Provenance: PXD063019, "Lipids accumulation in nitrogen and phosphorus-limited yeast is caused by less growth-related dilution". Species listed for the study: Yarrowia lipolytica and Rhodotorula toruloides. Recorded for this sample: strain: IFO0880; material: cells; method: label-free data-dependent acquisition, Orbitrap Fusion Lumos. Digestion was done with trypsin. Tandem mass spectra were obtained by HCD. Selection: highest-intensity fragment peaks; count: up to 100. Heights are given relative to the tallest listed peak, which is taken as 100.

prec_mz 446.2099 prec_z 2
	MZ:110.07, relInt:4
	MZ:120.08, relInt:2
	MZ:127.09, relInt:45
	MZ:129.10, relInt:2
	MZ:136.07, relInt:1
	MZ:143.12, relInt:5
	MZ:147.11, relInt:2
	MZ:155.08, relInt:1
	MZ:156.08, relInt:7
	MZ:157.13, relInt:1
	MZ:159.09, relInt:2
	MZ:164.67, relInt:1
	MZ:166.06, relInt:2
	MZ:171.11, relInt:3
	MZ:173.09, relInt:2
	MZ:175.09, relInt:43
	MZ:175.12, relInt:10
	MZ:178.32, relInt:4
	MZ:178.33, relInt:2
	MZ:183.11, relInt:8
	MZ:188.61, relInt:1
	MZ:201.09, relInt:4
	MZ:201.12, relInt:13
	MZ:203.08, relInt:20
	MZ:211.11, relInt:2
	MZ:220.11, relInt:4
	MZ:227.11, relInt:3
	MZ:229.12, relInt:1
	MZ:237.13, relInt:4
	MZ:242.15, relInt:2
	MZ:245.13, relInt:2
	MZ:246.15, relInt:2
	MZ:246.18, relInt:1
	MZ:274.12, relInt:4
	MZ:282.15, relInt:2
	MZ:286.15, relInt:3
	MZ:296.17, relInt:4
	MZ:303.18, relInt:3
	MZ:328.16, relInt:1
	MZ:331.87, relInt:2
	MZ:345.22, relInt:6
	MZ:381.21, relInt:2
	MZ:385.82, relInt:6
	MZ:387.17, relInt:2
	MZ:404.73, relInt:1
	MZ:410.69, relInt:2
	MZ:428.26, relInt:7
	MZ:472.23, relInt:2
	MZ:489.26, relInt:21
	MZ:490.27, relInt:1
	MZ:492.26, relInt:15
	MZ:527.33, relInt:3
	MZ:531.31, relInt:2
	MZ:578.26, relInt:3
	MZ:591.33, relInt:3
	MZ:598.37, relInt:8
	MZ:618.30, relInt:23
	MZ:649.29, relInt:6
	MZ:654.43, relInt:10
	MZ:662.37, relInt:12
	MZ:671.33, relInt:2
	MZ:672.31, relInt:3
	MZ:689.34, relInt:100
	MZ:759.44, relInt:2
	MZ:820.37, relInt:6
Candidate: AMAEWQR (confidence 0.55); else AMAWEQR (confidence 0.20)
Ions assigned for the leading candidate: 159.09 [immonium W], 173.09 [internal-AE-28], 175.09 [a2], 175.12 [y1], 201.09 [internal-AE], 203.08 [b2], 274.12 [b3], 286.15 [y2-17], 303.18 [y2], 387.17 [internal-AEW], 410.69 [y6^2+], 472.23 [y3-17], 489.26 [y3], 618.30 [y4], 671.33 [y5-18], 672.31 [y5-17], 689.34 [y5], 820.37 [y6]